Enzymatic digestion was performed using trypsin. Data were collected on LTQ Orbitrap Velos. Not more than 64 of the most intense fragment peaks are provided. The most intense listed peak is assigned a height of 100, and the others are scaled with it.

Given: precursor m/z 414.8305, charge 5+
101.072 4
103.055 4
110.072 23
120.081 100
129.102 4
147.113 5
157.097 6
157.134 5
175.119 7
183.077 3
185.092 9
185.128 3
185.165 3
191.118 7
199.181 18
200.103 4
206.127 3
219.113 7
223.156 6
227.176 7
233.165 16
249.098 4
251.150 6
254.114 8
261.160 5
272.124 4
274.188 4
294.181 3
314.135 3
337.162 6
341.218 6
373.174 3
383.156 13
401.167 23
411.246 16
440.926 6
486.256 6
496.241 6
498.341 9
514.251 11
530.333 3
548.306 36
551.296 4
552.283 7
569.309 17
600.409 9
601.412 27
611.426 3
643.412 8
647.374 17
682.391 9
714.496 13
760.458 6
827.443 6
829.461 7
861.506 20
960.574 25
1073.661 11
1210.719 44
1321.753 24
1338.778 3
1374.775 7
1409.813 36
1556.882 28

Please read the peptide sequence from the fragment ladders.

The precursor appears at m/z 414.8305 with charge 5+; its neutral mass is 2069.116 Da.

The y ions, taken from the C-terminus, build up from water plus a proton (19.018):
y1 175.119: +156.101 = R
y2 274.188: +99.069 = V
y3 411.246: +137.058 = H
y4 548.306: +137.060 = H
y5 647.374: +99.068 = V
y6 760.458: +113.084 = L/I
y7 861.506: +101.048 = T
y8 960.574: +99.068 = V
y9 1073.661: +113.087 = L/I
y10 1210.719: +137.058 = H
y11 1338.778: +128.059 = Q
y12 1409.813: +71.035 = A
y13 1556.882: +147.069 = F
From the end of the y ladder to the whole peptide (MH+): 513.24 = a stretch of undetermined residues

Here is the b series, read from the N-terminus and starting from a proton (1.007):
b2 185.092: +184.085 = a mass that would fit P + S
b3 272.124: +87.032 = S
b4 401.167: +129.043 = E
b5 514.251: +113.084 = L/I

Sequence with mass gaps: [184.085 Da]SELFAQHLVTLVHHVR. L is written for L/I.

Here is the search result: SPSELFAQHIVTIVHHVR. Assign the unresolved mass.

184.085: SP, 184.085 by calculation
Total: 2069.117 Da calculated, 2069.116 Da from the precursor.

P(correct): 99%
Peak assignments: y1+ +R 175.119 | y2+ +V 274.188 | y3+ +H 411.246 | y3++ 206.127 | y4+ +H 548.306 | y5+ +V 647.374 | y6+ +I 760.458 | y7+ +T 861.506 | y8+ +V 960.574 | y9+ +I 1073.661 | y10+ +H 1210.719 | y11+ +Q 1338.778 | y12+ +A 1409.813 | y13+ +F 1556.882 | b2+ +SP 185.092 | b3+ +S 272.124 | b4+ +E 401.167 | b5+ +L 514.251 | y11-NH3+ 1321.753 | b3-H2O+ 254.114 | b4-H2O+ 383.156 | b5-H2O+ 496.241 | a2+ 157.097 | a4+ 373.174 | a5+ 486.256 | int(FA-CO) 191.118 | int(AQ) 200.103 | int(FA) 219.113 | int(HI-CO) 223.156 | int(LF-CO) 233.165 | int(HI) 251.150 | int(LF) 261.160 | int(PSE) 314.135 | int(AQH) 337.162 | Imm-Q 101.072 | Imm-H 110.072 | Imm-F 120.081